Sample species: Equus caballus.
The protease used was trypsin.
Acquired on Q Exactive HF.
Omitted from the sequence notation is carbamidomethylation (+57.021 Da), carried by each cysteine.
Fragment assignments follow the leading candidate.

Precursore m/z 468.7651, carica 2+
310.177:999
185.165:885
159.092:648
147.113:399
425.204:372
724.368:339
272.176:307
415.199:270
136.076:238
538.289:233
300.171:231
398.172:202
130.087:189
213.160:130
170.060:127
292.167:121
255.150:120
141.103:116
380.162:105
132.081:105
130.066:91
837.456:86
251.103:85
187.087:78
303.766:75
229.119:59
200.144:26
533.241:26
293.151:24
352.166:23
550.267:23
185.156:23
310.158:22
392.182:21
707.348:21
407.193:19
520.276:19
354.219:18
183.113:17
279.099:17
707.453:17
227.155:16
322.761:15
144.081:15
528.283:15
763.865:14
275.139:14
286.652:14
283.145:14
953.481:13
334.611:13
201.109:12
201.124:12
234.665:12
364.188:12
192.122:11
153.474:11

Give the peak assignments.
130.087 y1-NH3
136.076 imm Y
147.113 y1
159.092 imm W
185.165 a2
201.124 int(LD-CO)
213.160 b2
229.119 int(LD)
251.103 int(DY-CO)
272.176 int(LW-CO)
279.099 int(DY)
292.167 y2-H2O
293.151 y2-NH3
300.171 int(LW)
310.177 y2
392.182 int(LDY)
407.193 y3-H2O
415.199 int(WLD)
425.204 y3
520.276 y4-H2O
528.283 int(LWLD)
538.289 y4
707.348 y5-NH3
724.368 y5
837.456 y6

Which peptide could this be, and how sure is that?
VLWLDYK
Probability: 0.99

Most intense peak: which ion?
m/z 310.177, ion y2, the last 2 residues (YK), charge 1+.

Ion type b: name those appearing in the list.
b2.